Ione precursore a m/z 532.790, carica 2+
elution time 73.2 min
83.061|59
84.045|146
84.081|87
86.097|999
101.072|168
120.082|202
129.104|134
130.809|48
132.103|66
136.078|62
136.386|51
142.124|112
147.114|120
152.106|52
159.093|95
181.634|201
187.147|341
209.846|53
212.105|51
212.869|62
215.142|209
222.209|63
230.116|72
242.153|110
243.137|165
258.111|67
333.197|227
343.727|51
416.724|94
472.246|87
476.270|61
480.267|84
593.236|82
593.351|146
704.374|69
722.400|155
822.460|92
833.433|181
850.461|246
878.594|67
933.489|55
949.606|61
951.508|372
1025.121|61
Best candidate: ITQELFWK
Confidence: 99%
PTMs: none; Monoisotopic mass: 1063.5702 Da; Bonds covered: 7 of 7; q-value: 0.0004; Measured neutral mass: 1063.565 Da; Residues the ladder does not order: none
Ion assignments:
- y1, 147.114
- y2, 333.197
- y3, 480.267
- y4, 593.351
- y5, 722.400
- y6, 850.461
- y7, 951.508
- b2, 215.142
- b4, 472.246
- y1-H2O, 129.104
- y6-NH3, 833.433
- y6-H2O^2+, 416.724
- y7-H2O, 933.489
- a2, 187.147
- internal TQ-H2O, 212.105
- internal TQ, 230.116
- internal EL, 243.137
- internal QE, 258.111
- E-H2O immonium, 84.045
- K-NH3 immonium, 84.081
- L/I immonium, 86.097
- Q immonium, 101.072
- F immonium, 120.082
- W immonium, 159.093

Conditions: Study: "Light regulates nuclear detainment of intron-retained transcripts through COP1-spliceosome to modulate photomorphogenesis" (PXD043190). The analysed material came from Arabidopsis thaliana. The sample: genotype: DCS2 overexpression (YFP tag); treatment: immunoprecipitation bait DCS2 (YFP tag). The sample was digested using trypsin. Acquisition details: instrument Orbitrap Fusion, fragmentation HCD.